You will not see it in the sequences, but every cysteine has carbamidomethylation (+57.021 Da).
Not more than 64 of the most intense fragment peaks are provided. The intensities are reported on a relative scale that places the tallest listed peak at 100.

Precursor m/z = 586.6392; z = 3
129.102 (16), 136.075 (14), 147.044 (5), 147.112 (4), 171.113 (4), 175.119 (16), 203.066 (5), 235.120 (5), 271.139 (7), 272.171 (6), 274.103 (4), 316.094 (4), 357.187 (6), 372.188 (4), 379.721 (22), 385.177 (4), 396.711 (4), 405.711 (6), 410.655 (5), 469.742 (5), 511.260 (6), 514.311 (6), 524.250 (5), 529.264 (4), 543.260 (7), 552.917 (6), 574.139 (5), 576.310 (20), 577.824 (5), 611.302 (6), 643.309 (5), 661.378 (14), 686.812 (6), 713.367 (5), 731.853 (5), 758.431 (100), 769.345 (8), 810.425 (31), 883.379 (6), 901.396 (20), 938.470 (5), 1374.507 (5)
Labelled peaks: y1 +R at 175.119 | y2 +P at 272.171 | y3 +K(gg) at 514.311 | y4 +F at 661.378 | y5 +P at 758.431 | y5^2 at 379.721 | b5 at 529.264 | b6 +N at 643.309 | b9 +GSN at 901.396 | b8-18 at 769.345 | b9-18 at 883.379 | a2 at 171.113
Possible peptides:
* TPTQTNGSNVPFK(gg)PR (prob. 0.90)
Theoretical neutral mass: 1756.8856 Da
Precursor error: +5.8 ppm
Intensity explained: 50%
Backbone bonds with an ion: 8 of 14
Source protein: General transcription factor II-I (Gtf2i, Q9ESZ8)
Protein positions: 703-717
Species: Mus musculus
Order taken from the database: T1-T5, G7-N9

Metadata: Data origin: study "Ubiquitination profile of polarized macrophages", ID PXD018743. In terms of species, the sample is from Mus musculus. Experimental condition: material: macrophages; treatment: vehicle (PBS); extract: K-ε-GG ubiquitin remnant peptide enrichment. The protease used was trypsin. For these measurements the instrument was Q Exactive and fragmentation was done by HCD.